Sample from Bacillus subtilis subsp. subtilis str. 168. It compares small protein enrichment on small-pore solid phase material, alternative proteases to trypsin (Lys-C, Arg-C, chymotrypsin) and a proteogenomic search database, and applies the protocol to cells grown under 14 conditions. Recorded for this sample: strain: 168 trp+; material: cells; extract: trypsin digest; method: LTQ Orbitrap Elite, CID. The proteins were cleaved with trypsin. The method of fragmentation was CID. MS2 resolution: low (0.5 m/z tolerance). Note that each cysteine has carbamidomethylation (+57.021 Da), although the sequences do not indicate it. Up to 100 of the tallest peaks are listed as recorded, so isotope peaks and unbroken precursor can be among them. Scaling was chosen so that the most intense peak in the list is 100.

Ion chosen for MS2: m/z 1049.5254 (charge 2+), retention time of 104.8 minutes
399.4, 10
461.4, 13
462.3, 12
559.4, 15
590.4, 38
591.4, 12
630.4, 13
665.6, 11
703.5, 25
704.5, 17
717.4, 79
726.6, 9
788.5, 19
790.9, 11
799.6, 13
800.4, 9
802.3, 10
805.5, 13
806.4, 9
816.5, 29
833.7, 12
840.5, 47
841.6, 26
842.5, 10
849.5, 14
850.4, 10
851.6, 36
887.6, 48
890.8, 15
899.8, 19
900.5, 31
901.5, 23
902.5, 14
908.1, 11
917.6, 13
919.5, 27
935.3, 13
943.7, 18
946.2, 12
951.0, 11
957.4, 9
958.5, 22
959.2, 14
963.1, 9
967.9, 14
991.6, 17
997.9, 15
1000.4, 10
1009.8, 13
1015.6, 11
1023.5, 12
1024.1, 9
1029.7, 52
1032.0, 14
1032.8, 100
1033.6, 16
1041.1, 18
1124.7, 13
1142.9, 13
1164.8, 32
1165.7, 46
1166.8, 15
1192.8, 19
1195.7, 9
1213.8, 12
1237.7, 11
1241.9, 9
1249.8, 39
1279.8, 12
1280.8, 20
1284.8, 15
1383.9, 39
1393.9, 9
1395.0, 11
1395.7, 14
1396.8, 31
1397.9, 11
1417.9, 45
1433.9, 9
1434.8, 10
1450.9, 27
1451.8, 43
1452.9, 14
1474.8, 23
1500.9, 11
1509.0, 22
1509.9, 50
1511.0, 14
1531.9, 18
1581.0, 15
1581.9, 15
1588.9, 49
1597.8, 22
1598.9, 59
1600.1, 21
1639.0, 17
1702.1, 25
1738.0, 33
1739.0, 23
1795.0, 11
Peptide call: WNTVFGNDNPIHIEVGTGK - confident, 99%
Mods: none
Monoisotopic mass: 2097.0280 Da
Explained intensity: 16%
Bond coverage: 10 of 18
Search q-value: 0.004
Protein's organism: Bacillus subtilis
Precursor neutral mass: 2097.036 Da
Residues whose order the peaks leave open: W1-N2, T3-V4, N9-I11, V15-K19
What each peak is: [(840.5, "y8"), (590.4, "y6"), (1164.8, "y11"), (1450.9, "y14"), (841.6, "y8 iso1"), (703.5, "y7"), (1597.8, "y15"), (1509.0, "b13"), (899.8, "y17 2+"), (1395.7, "b12"), (799.6, "y15 2+"), (630.4, "b5-H2O"), (461.4, "y5"), (591.4, "y6 iso1"), (1279.8, "y12"), (1393.9, "y13")]